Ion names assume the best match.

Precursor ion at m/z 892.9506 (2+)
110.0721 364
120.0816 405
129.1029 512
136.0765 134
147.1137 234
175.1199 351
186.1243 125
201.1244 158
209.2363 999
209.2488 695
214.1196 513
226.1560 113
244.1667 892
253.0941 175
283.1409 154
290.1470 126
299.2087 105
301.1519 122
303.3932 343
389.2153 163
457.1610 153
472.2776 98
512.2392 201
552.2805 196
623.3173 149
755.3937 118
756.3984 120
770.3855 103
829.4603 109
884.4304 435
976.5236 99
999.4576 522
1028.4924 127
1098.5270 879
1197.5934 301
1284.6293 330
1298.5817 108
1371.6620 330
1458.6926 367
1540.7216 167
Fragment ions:
y1: 175.12
y2: 290.15
y3: 389.22
y4: 552.28
y5: 623.32
y6: 770.39
y7: 884.43
y8: 999.46
y9: 1098.53
y10: 1197.59
y11: 1284.63
y12: 1371.66
y13: 1458.69
b3: 214.12
a3: 186.12
int(LS): 201.12
imm. F: 120.08
imm. Y: 136.08
Sequences that fit:
#1 GGVLSSSVVDNFAYVDR, probability 0.99
Formula: C78H121N21O27
Theoretical neutral mass: 1783.8741 Da
Precursor error: +7.0 ppm
Intensity explained: 48%
Bond coverage: 14 of 16
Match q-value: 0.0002
Observed mass: 1783.887 Da
Stretches of unproven order: G1-V3

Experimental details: Sample origin: Drosophila melanogaster. Digestion: trypsin. Fragmentation: HCD.